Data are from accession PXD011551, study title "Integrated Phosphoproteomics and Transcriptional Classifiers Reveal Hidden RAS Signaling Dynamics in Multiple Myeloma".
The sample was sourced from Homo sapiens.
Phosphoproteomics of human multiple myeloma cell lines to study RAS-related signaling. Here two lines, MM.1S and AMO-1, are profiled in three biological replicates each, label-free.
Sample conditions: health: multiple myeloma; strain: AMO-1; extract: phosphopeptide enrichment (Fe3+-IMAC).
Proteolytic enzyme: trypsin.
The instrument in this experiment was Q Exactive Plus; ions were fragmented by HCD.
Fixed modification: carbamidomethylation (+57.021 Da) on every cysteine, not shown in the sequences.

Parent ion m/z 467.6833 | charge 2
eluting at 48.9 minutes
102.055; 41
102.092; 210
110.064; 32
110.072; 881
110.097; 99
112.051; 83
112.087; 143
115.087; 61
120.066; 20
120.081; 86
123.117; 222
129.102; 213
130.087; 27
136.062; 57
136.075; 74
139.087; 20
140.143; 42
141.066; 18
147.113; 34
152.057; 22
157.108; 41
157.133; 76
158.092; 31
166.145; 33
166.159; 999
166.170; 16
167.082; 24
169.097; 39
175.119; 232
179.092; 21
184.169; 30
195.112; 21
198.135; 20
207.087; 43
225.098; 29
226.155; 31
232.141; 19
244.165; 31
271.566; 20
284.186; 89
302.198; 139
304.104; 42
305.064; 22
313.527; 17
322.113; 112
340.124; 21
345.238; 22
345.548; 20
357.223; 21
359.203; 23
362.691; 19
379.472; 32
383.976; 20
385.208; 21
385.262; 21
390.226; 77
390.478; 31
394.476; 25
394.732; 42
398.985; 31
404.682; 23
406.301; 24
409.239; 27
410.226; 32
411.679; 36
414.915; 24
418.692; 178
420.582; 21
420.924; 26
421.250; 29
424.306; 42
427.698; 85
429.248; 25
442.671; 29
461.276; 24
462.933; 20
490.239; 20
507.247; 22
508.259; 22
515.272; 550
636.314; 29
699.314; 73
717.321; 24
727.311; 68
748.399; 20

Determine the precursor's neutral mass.
In daltons, 933.352, from (m/z − 1.00728) × 2.

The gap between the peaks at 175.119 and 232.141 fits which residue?
They sit 57.022 apart, and that matches glycine (G) (residue mass 57.021).

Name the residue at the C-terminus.
R (arginine).

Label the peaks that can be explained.
175.12 = y_1 | 232.14 = y_2 | 515.27 = y_4 | 305.06 = b_2 | 157.11 = y_1-H2O | 158.09 = y_1-NH3 | 699.31 = y_6-H3PO4 | 207.09 = b_2-H3PO4 | 322.11 = b_3-H3PO4 | 418.69 = precursor-H3PO4(2+) | 110.07 = immonium H | 112.09 = immonium R-NH3

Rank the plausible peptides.
- HS[Phospho]DPWGR (confident)